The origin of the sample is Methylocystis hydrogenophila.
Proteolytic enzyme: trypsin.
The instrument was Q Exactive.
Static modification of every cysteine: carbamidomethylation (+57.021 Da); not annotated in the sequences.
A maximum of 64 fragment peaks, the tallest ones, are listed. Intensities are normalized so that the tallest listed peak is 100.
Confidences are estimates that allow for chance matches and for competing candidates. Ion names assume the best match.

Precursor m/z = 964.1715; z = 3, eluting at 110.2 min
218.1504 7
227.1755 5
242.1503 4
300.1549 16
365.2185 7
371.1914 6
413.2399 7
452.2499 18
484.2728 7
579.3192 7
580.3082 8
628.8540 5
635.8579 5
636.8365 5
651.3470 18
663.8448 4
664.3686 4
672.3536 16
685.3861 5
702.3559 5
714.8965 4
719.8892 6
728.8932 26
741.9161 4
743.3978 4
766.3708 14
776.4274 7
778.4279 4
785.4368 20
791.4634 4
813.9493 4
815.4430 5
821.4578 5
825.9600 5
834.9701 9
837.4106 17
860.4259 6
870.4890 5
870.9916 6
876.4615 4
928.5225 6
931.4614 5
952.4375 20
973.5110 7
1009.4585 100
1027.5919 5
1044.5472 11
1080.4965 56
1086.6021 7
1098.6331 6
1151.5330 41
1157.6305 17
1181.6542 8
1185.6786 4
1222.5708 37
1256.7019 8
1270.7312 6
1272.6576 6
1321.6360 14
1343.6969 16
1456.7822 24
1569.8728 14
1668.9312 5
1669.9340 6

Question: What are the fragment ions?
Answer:
* 218.1504 = y2
* 365.2185 = y3
* 452.2499 = y4
* 580.3082 = y5
* 651.3470 = y6
* 766.3708 = y7
* 837.4106 = y8
* 952.4375 = y9
* 1009.4585 = y10
* 1080.4965 = y11
* 1151.5330 = y12
* 1222.5708 = y13
* 1321.6360 = y14
* 300.1549 = b3
* 413.2399 = b4
* 484.2728 = b5
* 876.4615 = b9
* 973.5110 = b10
* 1272.6576 = b13
* 636.8365 = b13(2+)
* 1343.6969 = b14
* 672.3536 = b14(2+)
* 1456.7822 = b15
* 728.8932 = b15(2+)
* 1569.8728 = b16
* 785.4368 = b16(2+)
* 1668.9312 = b17
* 834.9701 = b17(2+)
* 870.4890 = b18(2+)
* 719.8892 = b15-H2O(2+)
* 776.4274 = b16-H2O(2+)
* 825.9600 = b17-H2O(2+)
* 227.1755 = int(IL)
* 242.1503 = int(GLA)
* 371.1914 = int(EGLA)
* 870.9916 = b18(2+) M+1
* 1669.9340 = b17 M+1

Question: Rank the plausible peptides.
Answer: GEILASAPHPEGLALLVAAAGDADAQSFAK (prob. 99%)